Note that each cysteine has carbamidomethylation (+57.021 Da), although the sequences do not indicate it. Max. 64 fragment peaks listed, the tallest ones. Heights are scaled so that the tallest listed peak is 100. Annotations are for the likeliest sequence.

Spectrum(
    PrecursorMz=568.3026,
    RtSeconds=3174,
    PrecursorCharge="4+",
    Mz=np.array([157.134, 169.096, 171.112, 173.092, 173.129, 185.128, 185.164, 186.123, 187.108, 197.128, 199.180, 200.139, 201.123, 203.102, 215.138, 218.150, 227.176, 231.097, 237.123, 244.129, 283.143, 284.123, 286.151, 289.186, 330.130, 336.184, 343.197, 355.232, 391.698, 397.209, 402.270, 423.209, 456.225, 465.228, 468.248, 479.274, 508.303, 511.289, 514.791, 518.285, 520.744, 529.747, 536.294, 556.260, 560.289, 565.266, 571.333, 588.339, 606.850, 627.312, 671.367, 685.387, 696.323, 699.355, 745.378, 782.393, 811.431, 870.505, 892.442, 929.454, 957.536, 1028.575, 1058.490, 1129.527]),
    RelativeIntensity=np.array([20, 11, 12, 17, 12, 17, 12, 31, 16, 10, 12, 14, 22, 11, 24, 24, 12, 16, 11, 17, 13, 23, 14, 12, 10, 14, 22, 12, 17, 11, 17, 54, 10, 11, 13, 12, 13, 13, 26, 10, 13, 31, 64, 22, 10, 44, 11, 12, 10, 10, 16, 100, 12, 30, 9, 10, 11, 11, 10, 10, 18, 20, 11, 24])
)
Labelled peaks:
157.134  internal-AI-CO
169.096  internal-PA
185.128  internal-AI
186.123  internal-GK
200.139  y2-H2O
201.123  y2-NH3
203.102  b3-H2O++
218.150  y2
231.097  internal-TE
284.123  internal-PAD
286.151  b2
289.186  y3
330.130  internal-EQ(+0.98)A
343.197  y7++
391.698  b6-H2O++
397.209  internal-PADI
402.270  y4
423.209  b3
456.225  b7-H2O++
465.228  b7++
468.248  internal-PADIA
479.274  y10++
514.791  y11++
518.285  b4-H2O
520.744  b8-H2O++
529.747  b8++
536.294  b4
556.260  b9-H2O++
565.266  b9++
571.333  y12++
588.339  y6
606.850  y13++
671.367  y14++
685.387  y7
699.355  b5
782.393  b6-H2O
870.505  y9
929.454  b7
957.536  y10
1028.575  y11
1058.490  b8
1129.527  b9
Top hit: ERHIYTEQ(+0.98)AIASGKPADIAAK (confidence 0.99)
Calculated monoisotopic mass: 2269.1703 Da; Precursor error: +4.9 ppm; Intensity explained: 76%; Bonds covered: 15 of 20; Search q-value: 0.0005

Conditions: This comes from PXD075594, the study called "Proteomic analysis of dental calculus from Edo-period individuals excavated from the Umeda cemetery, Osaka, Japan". Palaeoproteomic analysis of dental calculus from premodern commoners buried in an urban cemetery, used to identify dietary proteins and assess the accessibility of food items. Calculus from each individual was extracted separately, and EDTA and pellet fractions were analysed by LC-MS/MS alongside bone collagen stable isotope analysis. Recorded for this sample: organism: Homo sapiens; material: dental calculus (archaeological). The digest was prepared with trypsin. Instrument = Q Exactive Plus; fragmentation = HCD.